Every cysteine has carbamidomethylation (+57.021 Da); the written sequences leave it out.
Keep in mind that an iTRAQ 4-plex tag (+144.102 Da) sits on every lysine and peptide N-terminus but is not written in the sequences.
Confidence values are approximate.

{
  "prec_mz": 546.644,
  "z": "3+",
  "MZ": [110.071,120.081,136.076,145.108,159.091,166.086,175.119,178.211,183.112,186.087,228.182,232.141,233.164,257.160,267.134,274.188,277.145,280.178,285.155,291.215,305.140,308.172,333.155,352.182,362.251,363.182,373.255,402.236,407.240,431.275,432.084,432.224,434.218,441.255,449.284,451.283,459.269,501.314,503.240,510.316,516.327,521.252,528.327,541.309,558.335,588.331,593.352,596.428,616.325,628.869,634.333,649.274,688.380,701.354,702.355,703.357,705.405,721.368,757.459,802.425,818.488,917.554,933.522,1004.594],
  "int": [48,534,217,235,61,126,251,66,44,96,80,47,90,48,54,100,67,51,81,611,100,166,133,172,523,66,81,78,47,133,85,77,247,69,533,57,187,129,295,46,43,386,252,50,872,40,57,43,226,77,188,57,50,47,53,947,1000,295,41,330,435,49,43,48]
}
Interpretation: SMASLSVLFGQVVR [99%]
Molecular formula: C70[13C]3H124N19[15N]O20S
Calculated mass: 1636.9092 Da
Bonds covered: 13 of 13
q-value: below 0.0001
Neutral mass: 1636.910 Da
Residues whose order the peaks leave open: none
Peak labels: 120.081 F immonium | 145.108 cleaved tag | 175.119 y1 | 186.087 internal-GQ | 232.141 b1 | 257.160 y2-NH3 | 274.188 y2 | 285.155 internal-GQV | 333.155 internal-FGQ | 363.182 b2 | 373.255 y3 | 432.224 internal-FGQV | 434.218 b3 | 501.314 y4 | 503.240 b4-H2O | 521.252 b4 | 541.309 y5-NH3 | 558.335 y5 | 616.325 b5-H2O | 634.333 b5 | 688.380 y6-NH3 | 703.357 b6-H2O | 705.405 y6 | 721.368 b6 | 802.425 b7-H2O | 818.488 y7 | 917.554 y8 | 933.522 b8 | 1004.594 y9

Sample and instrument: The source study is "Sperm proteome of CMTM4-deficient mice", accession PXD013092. The sample was prepared from Mus musculus. Recorded for this sample: material: sperm; itraq mix: Cmtm4 knockout and wild type. Proteins were proteolysed with trypsin. Which instrument? Q Exactive.